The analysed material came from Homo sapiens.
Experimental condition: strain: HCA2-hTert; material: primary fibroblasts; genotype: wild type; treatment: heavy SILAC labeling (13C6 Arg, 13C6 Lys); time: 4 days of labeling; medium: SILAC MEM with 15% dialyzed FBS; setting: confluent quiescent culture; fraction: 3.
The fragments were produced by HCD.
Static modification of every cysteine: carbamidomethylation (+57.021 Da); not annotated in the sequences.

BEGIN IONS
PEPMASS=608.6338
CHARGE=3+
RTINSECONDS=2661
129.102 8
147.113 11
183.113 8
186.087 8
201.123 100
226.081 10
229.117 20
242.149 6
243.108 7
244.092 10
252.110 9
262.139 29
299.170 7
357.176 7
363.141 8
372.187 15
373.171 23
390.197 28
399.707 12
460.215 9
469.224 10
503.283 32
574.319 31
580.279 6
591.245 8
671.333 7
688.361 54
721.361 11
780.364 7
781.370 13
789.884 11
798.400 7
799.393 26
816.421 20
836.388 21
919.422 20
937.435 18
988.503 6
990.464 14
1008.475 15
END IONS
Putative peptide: DLQNHLDTAQNALQDK
Posterior probability: 99%
Chemical formula: C75H122N24O29
Monoisotopic mass: 1822.8810 Da
Cleavages seen: 12 of 15
Taxon: Homo sapiens
Measured neutral mass: 1822.880 Da
Stretches of unproven order: D1-L2, N4-L6
Fragment annotation: 147.113 [y1 +K]; 262.139 [y2 +D]; 390.197 [y3 +Q]; 503.283 [y4 +L]; 574.319 [y5 +A]; 688.361 [y6 +N]; 816.421 [y7 +Q]; 988.503 [y9 +TA]; 229.117 [b2 +DL]; 357.176 [b3 +Q]; 721.361 [b6 +NHL]; 836.388 [b7 +D]; 937.435 [b8 +T]; 469.224 [b8++]; 1008.475 [b9 +A]; 129.102 [y1-H2O]; 372.187 [y3-H2O]; 373.171 [y3-NH3]; 671.333 [y6-NH3]; 799.393 [y7-NH3]; 399.707 [y7-H2O++]; 789.884 [y14-NH3++]; 591.245 [b5-NH3]; 919.422 [b8-H2O]; 460.215 [b8-H2O++]; 990.464 [b9-H2O]; 201.123 [a2]; 186.087 [internal NA]; 242.149 [internal LQ]; 243.108 [internal QN]; 244.092 [internal QD]; 252.110 [internal NH]; 299.170 [internal NAL]